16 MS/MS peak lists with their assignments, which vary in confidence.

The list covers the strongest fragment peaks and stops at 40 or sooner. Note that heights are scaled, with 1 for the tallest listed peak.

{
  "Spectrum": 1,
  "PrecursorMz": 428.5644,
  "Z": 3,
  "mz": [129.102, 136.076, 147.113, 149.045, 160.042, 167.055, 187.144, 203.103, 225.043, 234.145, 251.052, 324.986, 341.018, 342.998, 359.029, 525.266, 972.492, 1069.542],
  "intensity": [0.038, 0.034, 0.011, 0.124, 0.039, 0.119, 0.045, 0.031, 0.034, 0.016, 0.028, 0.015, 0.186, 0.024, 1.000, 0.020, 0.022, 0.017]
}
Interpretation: TIPPPREQMSK
Reliability: probable
Fragment assignments:
- a2, 187.144
- y1-H2O, 129.102
- y8, 972.492
- y9, 1069.542
- y2, 234.145
- y1, 147.113

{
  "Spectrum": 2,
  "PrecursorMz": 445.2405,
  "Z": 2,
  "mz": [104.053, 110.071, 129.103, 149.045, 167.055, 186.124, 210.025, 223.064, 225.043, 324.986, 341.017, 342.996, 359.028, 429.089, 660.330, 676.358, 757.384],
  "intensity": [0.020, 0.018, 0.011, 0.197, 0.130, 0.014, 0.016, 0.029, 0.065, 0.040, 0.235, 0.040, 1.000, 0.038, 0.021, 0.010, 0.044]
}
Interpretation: KTEELNR
Reliability: possible
Fragment assignments:
- y5, 660.330

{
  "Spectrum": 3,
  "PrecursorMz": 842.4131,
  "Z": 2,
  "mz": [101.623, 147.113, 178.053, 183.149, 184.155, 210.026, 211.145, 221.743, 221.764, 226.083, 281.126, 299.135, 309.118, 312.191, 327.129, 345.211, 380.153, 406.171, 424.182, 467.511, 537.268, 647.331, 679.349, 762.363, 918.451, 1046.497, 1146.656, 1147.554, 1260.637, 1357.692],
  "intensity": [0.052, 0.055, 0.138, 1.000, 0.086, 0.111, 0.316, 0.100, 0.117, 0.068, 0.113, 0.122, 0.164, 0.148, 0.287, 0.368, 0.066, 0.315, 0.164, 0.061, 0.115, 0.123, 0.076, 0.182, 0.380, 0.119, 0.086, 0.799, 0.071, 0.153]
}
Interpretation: AN(-nh3)GTPITQGVDTSNPTK
Reliability: likely
Fragment assignments:
- int PI-CO, 183.149
- y11, 1147.554
- y9, 918.451
- y3, 345.211
- int PI, 211.145
- b5-H2O, 406.171
- b4, 327.129
- y7, 762.363
- b5, 424.182
- b4-H2O, 309.118
- y13, 1357.692
- int TPI, 312.191
- y6, 647.331
- a4, 299.135
- y10, 1046.497
- b6, 537.268
- int PI-CO 13C, 184.155
- y13^2+, 679.349
- y12, 1260.637
- b3, 226.083
- y1, 147.113

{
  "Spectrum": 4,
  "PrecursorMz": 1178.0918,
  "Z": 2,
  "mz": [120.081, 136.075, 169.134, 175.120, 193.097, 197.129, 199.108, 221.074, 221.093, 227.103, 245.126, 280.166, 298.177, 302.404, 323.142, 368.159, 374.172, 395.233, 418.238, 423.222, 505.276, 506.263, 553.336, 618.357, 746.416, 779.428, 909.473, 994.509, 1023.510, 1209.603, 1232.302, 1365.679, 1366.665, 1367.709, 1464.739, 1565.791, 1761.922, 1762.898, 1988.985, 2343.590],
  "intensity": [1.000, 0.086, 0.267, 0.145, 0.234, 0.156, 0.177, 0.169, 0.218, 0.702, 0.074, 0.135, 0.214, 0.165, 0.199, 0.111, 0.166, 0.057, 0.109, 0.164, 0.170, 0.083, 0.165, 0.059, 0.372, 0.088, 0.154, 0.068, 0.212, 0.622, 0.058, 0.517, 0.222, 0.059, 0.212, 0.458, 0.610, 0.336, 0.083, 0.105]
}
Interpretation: GYFPEPVTVK(fo)WNYGALSSGVR
Reliability: probable
Fragment assignments:
- F immonium, 120.081
- int PE, 227.103
- y11, 1209.603
- y16, 1761.922
- y12, 1365.679
- y14, 1565.791
- y8, 746.416
- int PV-CO, 169.134
- a2, 193.097
- b2, 221.093
- int PVT, 298.177
- y10, 1023.510
- y13, 1464.739
- int PE-CO, 199.108
- y5, 505.276
- int FPE, 374.172
- int PEPV, 423.222
- int PV, 197.129
- y9, 909.473
- y1, 175.120
- int PVT-H2O, 280.166
- b3, 368.159
- y4, 418.238
- Y immonium, 136.075
- int FP, 245.126
- y18^2+, 994.509
- y6, 618.357

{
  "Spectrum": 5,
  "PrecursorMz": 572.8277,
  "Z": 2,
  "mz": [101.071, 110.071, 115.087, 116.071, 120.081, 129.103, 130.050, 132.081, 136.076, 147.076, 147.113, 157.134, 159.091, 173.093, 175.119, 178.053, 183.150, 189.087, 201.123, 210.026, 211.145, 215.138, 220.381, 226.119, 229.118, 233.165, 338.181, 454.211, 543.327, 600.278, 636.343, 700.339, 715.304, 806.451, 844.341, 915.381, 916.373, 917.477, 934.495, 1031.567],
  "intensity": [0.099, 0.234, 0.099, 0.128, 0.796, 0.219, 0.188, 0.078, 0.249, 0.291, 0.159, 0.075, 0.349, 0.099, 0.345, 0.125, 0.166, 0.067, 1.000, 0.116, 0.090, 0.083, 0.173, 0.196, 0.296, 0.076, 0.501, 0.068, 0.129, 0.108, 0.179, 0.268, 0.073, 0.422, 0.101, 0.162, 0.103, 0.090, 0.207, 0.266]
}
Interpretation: LPQGLSFAK(fo)R
Reliability: likely
Could also be: LPQGLS(fo)FAKR - unlikely
Fragment assignments for the leading candidate:
- F immonium, 120.081
- y7, 806.451
- y1, 175.119
- y9, 1031.567
- y8, 934.495
- y5, 636.343
- a2, 183.150
- Q immonium, 101.071
- b2, 211.145
- y8-NH3, 917.477

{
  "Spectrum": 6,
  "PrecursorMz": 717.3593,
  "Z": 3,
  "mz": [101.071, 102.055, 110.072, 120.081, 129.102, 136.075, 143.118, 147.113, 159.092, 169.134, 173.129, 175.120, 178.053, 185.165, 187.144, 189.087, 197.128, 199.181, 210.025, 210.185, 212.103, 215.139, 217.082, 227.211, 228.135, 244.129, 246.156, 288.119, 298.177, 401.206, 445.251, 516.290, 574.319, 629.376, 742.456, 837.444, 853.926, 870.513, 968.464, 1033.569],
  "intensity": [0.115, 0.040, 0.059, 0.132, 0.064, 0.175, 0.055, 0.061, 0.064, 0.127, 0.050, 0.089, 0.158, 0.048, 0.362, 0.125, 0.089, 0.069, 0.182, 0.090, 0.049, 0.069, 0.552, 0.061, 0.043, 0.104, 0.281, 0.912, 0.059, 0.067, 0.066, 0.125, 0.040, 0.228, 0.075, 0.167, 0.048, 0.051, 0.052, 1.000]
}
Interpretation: TLNDMRQEYEQLIAK(fo)NR
Reliability: probable
Fragment assignments:
- a2, 187.144
- y5, 629.376
- Y immonium, 136.075
- y4, 516.290
- Q immonium, 101.071
- b2-H2O, 197.128
- y1, 175.120
- y6, 742.456
- b2, 215.139
- y3, 445.251
- y15^2+, 968.464
- y7, 870.513
- y13^2+, 853.926
- E immonium, 102.055

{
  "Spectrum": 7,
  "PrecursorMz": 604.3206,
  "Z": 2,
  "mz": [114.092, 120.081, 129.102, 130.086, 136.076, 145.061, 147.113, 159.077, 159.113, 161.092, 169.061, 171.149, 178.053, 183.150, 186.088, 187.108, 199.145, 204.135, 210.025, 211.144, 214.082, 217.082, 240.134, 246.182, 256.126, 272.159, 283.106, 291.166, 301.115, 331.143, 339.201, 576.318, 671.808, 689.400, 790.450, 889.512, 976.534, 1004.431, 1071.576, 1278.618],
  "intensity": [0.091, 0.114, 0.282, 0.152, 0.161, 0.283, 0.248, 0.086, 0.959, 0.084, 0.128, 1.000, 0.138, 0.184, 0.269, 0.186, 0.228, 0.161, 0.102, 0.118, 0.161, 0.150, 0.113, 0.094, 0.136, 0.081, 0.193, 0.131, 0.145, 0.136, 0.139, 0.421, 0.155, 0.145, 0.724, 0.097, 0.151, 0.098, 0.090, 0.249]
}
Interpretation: SGSSVTLGC(cam)LVK
Reliability: confident
Fragment assignments:
- y7, 790.450
- y5, 576.318
- b2, 145.061
- y1-H2O, 129.102
- y1, 147.113
- b3-H2O, 214.082
- y1-NH3, 130.086
- y6, 689.400
- b4-H2O, 301.115
- int LGC(cam), 331.143
- y8, 889.512
- y2, 246.182
- int TLG, 272.159

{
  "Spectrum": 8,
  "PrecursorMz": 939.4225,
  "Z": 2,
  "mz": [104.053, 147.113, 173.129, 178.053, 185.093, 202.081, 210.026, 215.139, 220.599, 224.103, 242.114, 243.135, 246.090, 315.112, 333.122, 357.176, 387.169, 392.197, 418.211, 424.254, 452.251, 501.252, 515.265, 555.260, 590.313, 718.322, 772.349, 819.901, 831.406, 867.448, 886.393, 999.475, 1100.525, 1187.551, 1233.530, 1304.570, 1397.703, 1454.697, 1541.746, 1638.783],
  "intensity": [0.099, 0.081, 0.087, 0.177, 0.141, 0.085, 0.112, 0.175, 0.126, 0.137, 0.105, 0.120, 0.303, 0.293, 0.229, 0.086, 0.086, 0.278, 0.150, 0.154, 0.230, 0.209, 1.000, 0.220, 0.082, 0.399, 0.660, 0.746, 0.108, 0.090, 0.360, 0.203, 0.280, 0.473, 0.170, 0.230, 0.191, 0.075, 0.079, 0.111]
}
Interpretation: MNSLQADDTAIYYC(pam)AK
Reliability: likely
Fragment assignments:
- y5, 718.322
- b2, 246.090
- b3-H2O, 315.112
- y3, 392.197
- y11, 1304.570
- b3, 333.122
- y4, 555.260
- y10, 1233.530
- y6, 831.406
- M immonium, 104.053
- y1, 147.113

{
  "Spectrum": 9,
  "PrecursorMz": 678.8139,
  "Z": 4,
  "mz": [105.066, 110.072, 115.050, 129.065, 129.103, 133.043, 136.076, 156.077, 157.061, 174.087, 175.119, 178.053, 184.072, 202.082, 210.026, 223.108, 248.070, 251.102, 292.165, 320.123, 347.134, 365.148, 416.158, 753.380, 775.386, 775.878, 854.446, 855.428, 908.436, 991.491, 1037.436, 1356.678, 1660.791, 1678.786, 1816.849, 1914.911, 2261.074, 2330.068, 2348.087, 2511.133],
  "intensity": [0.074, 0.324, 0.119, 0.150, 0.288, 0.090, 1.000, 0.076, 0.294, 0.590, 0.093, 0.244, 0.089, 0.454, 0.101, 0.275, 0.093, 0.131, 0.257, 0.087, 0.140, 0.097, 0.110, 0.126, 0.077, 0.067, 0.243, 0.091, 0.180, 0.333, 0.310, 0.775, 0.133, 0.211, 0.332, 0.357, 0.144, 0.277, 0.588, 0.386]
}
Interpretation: NSYSC(cam)SVVHEGLHNHHTTK(fo)SFSR
Reliability: likely
Could also be: NSYSC(cam)SVVHEGLHNHHTTKS(fo)FSR - unlikely; NSYSC(cam)SVVHEGLHNHHTTKSFS(fo)R - unlikely; NSYSC(cam)SVVHEGLHNHHTT(fo)KSFSR - unlikely
Fragment assignments for the leading candidate:
- Y immonium, 136.076
- a2, 174.087
- y20, 2348.087
- b2, 202.082
- y21, 2511.133
- y16, 1914.911
- y8, 991.491
- H immonium, 110.072
- y20-H2O, 2330.068
- int SY-CO, 223.108
- y7, 854.446
- y14, 1678.786
- y15^2+, 908.436
- y19, 2261.074
- b3-H2O, 347.134
- y14-H2O, 1660.791
- int SY, 251.102
- y6, 753.380
- b3, 365.148
- y1, 175.119
- int SC(cam), 248.070
- C(cam) immonium, 133.043
- b2-H2O, 184.072
- y13^2+, 775.386

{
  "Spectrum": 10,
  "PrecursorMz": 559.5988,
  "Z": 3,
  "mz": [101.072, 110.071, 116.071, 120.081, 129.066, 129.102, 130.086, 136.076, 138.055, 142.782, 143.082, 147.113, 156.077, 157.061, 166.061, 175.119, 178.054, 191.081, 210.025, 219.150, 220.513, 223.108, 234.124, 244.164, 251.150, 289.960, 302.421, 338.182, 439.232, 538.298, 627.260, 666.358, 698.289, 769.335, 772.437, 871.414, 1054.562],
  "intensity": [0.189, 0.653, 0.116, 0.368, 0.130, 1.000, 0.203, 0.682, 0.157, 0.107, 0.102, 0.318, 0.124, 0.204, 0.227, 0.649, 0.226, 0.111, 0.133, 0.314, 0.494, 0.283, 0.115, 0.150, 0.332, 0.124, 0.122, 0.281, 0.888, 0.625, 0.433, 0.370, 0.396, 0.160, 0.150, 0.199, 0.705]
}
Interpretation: not identified

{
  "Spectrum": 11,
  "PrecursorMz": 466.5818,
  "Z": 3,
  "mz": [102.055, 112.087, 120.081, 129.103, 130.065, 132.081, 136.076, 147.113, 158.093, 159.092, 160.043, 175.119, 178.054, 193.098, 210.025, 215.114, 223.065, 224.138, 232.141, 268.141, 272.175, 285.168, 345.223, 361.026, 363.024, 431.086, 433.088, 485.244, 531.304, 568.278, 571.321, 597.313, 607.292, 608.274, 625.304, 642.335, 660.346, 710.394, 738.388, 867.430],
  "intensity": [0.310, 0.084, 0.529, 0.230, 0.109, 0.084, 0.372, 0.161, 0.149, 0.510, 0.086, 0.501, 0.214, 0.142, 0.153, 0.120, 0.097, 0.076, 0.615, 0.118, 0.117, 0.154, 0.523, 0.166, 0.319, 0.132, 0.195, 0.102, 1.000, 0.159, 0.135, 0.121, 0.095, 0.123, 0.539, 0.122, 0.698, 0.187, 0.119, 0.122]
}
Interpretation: QRPGQ(deam)GLEWIGR
Reliability: probable
Could also be: Q(deam)RPGQGLEWIGR - unlikely
Fragment assignments for the leading candidate:
- y4, 531.304
- y5, 660.346
- y2, 232.141
- b6, 625.304
- y3, 345.223
- W immonium, 159.092
- y1, 175.119
- E immonium, 102.055
- a7, 710.394
- b5, 568.278
- b2, 285.168
- y1-NH3, 158.093
- b6-NH3, 608.274
- b8, 867.430
- y5-H2O, 642.335
- a6, 597.313
- y2-NH3, 215.114
- b7, 738.388
- b2-NH3, 268.141
- b6-H2O, 607.292
- R-NH3 immonium, 112.087

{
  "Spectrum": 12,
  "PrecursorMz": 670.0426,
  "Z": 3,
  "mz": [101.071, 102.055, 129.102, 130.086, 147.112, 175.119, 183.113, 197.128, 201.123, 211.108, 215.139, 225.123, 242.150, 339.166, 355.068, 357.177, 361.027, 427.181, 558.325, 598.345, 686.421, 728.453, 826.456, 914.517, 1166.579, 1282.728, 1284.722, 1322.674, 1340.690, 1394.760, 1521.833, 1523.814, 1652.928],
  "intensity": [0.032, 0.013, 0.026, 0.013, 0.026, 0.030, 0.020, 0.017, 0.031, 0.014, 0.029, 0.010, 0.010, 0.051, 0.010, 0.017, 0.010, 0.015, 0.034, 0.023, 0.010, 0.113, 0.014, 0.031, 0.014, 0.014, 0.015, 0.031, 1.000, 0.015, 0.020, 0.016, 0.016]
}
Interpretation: EVQLQQSGPE(me)LVKPGASVK
Reliability: unlikely
Fragment assignments:
- b3-H2O, 339.166
- y6, 558.325
- Q immonium, 101.071
- a2, 201.123
- b12, 1322.674
- y1-H2O, 129.102
- y1, 147.112
- y12^2+, 598.345
- y15-NH3, 1521.833
- b3, 357.177
- y13, 1282.728
- b2-H2O, 211.108
- y16^2+, 826.456
- a1, 102.055
- y1-NH3, 130.086
- y7, 686.421

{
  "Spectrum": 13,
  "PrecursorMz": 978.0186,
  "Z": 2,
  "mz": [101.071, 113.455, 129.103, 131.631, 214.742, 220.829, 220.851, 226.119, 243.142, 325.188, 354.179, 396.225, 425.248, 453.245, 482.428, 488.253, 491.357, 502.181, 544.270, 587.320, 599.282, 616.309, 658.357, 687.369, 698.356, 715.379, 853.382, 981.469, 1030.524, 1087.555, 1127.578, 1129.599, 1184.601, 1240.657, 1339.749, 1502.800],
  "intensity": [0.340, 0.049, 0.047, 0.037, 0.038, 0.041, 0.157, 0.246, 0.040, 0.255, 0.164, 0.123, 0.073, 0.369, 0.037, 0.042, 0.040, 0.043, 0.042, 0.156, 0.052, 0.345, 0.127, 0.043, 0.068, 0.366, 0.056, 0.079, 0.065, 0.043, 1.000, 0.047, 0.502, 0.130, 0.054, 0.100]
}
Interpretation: (cam)-APQVYVLPPPAEEMTKK
Reliability: unlikely
Fragment assignments:
- y10, 1127.578
- b4, 453.245
- b6, 715.379
- b5, 616.309
- a1, 101.071
- int PQV, 325.188
- b2, 226.119
- b3, 354.179
- int PQVYV, 587.320
- y11, 1240.657
- y13, 1502.800
- a4, 425.248
- b6-NH3, 698.356
- y9, 1030.524
- y12, 1339.749
- b5-NH3, 599.282
- y1-H2O, 129.103
- int PQVY, 488.253

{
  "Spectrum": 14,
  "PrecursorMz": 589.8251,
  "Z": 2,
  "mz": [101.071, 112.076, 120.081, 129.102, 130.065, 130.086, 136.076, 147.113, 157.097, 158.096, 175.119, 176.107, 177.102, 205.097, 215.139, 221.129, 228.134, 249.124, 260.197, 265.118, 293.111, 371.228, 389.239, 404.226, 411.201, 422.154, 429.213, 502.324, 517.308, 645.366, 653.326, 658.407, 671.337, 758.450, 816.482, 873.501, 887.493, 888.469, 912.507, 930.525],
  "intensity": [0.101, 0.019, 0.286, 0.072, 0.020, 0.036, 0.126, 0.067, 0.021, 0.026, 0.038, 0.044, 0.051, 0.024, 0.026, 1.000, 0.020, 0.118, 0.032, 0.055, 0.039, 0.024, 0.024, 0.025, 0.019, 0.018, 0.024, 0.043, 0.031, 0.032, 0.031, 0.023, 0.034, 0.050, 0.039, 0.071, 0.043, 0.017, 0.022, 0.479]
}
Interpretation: TFGGGTK(fo)LEIK
Reliability: probable
Fragment assignments:
- a2, 221.129
- y9, 930.525
- F immonium, 120.081
- b2, 249.124
- y1-H2O, 129.102
- y8, 873.501
- y1, 147.113
- int FG-CO, 177.102
- y4, 502.324
- y7, 816.482
- y1-NH3, 130.086
- y2, 260.197
- y3, 389.239
- int FG, 205.097
- y3-H2O, 371.228
- y9-H2O, 912.507

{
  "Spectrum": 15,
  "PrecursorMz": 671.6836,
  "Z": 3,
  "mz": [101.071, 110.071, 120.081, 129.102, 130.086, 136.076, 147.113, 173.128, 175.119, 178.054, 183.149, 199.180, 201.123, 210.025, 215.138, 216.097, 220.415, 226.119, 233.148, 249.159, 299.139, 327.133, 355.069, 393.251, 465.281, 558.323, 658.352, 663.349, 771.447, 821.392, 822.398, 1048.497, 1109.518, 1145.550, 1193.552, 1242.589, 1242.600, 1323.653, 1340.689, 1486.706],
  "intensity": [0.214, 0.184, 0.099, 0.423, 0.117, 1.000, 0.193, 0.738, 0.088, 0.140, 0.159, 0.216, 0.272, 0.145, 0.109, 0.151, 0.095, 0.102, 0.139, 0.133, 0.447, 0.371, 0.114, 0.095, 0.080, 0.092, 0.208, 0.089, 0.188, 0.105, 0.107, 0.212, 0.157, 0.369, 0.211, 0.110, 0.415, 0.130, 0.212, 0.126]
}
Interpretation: APQVYVLPPPEEEM(cam)TKK
Reliability: unlikely
Could also be: APQVYVLPPPEEEMTK(cam)K - unlikely
Fragment assignments for the leading candidate:
- Y immonium, 136.076
- y1-H2O, 129.102
- y10, 1242.600
- y9, 1145.550
- Q immonium, 101.071
- y8, 1048.497
- b6, 658.352
- y1, 147.113
- b7, 771.447
- y1-NH3, 130.086
- y6, 822.398

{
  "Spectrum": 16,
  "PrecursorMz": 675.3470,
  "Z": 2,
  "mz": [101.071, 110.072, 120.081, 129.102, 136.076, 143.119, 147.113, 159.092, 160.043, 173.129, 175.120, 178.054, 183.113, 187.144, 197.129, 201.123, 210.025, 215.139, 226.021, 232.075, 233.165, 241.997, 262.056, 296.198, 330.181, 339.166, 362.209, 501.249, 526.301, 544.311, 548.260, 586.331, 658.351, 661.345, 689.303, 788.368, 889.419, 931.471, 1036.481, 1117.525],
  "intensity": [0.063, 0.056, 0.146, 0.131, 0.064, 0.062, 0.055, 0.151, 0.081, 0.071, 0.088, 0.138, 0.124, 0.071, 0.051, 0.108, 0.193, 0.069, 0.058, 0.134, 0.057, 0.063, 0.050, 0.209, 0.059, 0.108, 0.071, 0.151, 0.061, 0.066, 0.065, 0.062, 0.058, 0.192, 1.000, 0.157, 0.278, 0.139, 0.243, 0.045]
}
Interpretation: VTIFTVPENC(pam)R
Reliability: likely
Fragment assignments:
- y5, 689.303
- y7, 889.419
- y8, 1036.481
- b3-H2O, 296.198
- y6, 788.368
- F immonium, 120.081
- b2-H2O, 183.113
- b2, 201.123
- y1, 175.120
- int TIF, 362.209
- a2, 173.129
- int TI-CO, 187.144
- int TI, 215.139
- b5-H2O, 544.311
- int VP, 197.129

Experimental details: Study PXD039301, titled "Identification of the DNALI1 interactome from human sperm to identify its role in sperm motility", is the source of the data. Species of origin: Homo sapiens. For digestion, trypsin was used. Spectrometer: Orbitrap Fusion. The software merged each recognised isotope cluster into one peak at charge 1.